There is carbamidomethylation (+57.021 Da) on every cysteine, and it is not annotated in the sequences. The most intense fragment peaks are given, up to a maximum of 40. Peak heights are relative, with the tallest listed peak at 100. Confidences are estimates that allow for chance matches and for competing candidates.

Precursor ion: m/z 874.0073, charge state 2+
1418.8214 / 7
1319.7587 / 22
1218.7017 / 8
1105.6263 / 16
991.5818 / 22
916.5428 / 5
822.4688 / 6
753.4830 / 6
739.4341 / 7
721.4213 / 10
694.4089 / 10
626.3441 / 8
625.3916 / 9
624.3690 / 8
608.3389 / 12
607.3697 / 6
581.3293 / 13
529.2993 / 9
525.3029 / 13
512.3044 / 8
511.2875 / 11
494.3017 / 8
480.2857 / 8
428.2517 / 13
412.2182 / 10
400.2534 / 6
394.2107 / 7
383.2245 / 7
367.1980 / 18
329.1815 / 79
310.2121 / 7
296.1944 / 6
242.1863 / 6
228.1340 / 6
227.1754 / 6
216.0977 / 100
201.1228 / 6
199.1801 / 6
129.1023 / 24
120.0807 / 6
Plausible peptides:
#1 TNLVTINPSIITLKYG (0.99)
Mods: none | Calculated monoisotopic mass: 1745.9927 Da | Matched intensity: 75% | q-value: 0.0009 | Order not shown by the fragments: T1-N2, P8-I10, K14-G16
Identified fragments: 216.0977 b2 | 329.1815 b3 | 1319.7587 y12 | 991.5818 y9 | 367.1980 y3 | 1105.6263 y10 | 581.3293 y5 | 428.2517 b4 | 511.2875 b5-H2O | 412.2182 internal INPS | 694.4089 y6 | 529.2993 b5 | 625.3916 internal PSIITL | 624.3690 b6-H2O | 512.3044 internal PSIIT | 1218.7017 y11 | 480.2857 y4 | 1418.8214 y13 | 227.1754 internal II | 400.2534 a4 | 228.1340 internal NL | 199.1801 internal II-CO | 242.1863 internal LK | 201.1228 internal VT

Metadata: Data were collected with HCD fragmentation on Orbitrap Fusion ETD. The peptides are synthetic standards.